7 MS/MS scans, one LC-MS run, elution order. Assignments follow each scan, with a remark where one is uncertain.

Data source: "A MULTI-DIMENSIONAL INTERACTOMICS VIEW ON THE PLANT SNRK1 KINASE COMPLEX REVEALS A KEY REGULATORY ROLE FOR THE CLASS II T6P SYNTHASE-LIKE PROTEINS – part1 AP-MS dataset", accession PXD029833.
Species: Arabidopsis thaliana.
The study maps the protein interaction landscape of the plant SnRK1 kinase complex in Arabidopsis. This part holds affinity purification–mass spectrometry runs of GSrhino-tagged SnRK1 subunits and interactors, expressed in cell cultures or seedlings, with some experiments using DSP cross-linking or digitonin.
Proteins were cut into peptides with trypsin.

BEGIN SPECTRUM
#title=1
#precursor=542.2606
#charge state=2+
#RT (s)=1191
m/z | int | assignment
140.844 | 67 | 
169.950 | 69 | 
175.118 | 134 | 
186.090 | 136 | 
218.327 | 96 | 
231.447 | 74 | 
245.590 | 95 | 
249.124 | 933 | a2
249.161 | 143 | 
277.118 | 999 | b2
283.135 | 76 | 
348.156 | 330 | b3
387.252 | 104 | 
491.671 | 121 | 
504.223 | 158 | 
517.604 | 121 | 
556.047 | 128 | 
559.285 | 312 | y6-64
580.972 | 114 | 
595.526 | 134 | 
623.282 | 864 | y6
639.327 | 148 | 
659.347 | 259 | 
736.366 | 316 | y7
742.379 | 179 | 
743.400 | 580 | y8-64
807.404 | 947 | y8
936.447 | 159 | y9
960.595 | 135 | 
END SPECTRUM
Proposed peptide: FEAIGNAM(ox)SK
Estimated confidence: high, 85%
Mods: oxidation on M8 | Formula: C46H74N12O16S | Intensity explained: 69%

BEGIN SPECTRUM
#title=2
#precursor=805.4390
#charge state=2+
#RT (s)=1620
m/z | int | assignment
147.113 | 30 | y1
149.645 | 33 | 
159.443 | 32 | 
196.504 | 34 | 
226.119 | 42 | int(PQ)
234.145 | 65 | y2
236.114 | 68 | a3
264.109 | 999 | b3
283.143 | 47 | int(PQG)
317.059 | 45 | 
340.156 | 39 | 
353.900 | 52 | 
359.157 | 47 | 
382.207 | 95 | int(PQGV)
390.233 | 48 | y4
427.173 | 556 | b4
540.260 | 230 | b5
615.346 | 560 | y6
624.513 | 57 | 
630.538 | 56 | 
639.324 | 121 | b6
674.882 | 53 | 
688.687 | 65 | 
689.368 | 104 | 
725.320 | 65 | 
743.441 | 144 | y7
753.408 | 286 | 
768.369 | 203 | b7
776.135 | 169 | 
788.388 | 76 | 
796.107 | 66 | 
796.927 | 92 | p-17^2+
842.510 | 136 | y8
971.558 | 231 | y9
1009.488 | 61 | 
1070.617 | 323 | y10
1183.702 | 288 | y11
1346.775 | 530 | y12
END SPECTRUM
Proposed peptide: S(-h2o)GHYIVEVKPQGVSK
Estimated confidence: high, 85%
Mods: dehydration on S1 | Formula: C73H116N20O21 | Intensity explained: 78%

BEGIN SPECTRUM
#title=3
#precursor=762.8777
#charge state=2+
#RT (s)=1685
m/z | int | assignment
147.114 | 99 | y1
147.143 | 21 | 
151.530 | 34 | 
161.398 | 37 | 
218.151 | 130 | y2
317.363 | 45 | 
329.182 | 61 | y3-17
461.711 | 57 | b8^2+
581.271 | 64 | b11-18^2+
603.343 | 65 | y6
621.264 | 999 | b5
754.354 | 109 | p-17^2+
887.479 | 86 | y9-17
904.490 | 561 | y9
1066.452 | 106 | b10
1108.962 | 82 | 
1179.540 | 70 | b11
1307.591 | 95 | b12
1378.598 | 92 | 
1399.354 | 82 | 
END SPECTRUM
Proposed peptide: YRDADPGFGSLQAK
Estimated confidence: high, 90%
Mods: none | Formula: C67H101N19O22 | Intensity explained: 86%

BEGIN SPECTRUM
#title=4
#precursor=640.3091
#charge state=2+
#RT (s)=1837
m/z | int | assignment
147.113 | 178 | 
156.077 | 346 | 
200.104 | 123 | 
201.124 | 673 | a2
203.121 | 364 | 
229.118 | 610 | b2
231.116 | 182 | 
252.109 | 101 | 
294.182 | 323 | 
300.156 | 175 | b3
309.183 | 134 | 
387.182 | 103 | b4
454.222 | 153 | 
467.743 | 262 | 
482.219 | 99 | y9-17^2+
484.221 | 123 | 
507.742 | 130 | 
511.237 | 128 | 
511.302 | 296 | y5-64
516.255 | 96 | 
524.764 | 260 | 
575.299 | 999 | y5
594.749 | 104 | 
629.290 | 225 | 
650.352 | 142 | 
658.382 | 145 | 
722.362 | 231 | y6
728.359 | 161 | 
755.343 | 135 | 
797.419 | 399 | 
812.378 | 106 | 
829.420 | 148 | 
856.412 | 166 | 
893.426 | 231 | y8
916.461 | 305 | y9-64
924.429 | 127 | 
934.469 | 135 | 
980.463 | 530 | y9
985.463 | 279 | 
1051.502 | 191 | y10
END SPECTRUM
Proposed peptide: DLASGNFPVM(ox)GR
Estimated confidence: high, 85%
Mods: oxidation on M10 | Formula: C54H86N16O18S | Intensity explained: 46%

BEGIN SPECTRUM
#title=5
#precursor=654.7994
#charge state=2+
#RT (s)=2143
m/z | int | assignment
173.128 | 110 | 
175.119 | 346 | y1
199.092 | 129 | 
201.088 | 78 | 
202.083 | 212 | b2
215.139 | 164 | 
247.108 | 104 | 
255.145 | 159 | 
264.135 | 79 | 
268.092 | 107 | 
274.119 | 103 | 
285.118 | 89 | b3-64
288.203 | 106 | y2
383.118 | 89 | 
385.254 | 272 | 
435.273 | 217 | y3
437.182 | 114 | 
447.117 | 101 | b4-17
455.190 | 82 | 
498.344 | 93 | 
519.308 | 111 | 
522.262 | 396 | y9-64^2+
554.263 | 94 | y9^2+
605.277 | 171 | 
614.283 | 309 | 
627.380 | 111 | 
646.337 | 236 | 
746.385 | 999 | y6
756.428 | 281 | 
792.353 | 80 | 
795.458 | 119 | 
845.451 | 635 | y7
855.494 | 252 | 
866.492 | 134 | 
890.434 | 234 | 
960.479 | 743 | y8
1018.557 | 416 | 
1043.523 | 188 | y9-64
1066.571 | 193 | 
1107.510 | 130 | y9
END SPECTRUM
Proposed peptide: SNM(ox)DVD(-h2o)DVFLR
Estimated confidence: low, 45%
Close rivals: SNM(ox)DVDD(-h2o)VFLR [low, 45%]

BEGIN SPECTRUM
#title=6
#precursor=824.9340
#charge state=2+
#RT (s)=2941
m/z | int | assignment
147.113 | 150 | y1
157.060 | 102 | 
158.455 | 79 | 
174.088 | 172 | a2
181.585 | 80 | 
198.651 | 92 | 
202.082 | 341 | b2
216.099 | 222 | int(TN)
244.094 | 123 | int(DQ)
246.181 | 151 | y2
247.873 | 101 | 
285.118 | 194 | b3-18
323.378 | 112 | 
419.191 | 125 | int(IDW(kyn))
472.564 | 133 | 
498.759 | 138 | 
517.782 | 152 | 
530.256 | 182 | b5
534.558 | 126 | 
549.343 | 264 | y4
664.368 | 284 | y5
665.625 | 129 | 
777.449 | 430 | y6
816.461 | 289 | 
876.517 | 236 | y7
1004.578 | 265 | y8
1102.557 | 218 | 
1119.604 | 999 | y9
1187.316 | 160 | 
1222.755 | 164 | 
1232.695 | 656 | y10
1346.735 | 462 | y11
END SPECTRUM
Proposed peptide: NSTNIDQVIDW(kyn)LVK
Estimated confidence: high, 90%
Mods: oxidation to kynurenine on W11 | Formula: C72H117N19O25 | Intensity explained: 72%

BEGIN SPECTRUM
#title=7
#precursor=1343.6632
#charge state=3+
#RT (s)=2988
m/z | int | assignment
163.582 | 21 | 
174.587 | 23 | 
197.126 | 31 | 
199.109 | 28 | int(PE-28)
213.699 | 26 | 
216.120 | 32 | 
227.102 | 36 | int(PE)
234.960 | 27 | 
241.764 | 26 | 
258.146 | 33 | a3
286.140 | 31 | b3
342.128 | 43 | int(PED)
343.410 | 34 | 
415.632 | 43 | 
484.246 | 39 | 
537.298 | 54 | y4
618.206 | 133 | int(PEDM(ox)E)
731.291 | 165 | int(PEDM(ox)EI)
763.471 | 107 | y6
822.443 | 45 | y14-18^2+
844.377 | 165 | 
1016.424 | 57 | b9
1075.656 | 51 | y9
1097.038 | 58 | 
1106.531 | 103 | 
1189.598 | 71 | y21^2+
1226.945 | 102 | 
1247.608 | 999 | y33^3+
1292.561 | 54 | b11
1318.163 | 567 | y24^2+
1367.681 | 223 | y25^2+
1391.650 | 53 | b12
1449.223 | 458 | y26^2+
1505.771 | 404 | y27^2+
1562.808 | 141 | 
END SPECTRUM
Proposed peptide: DGLPEDM(ox)EILYVGSLSVDVDSNEQDDVAQILLDKFK via the M+3 peak
Estimated confidence: high, 85%
Mods: oxidation on M7 | Formula: C175H277N41O65S | Intensity explained: 81%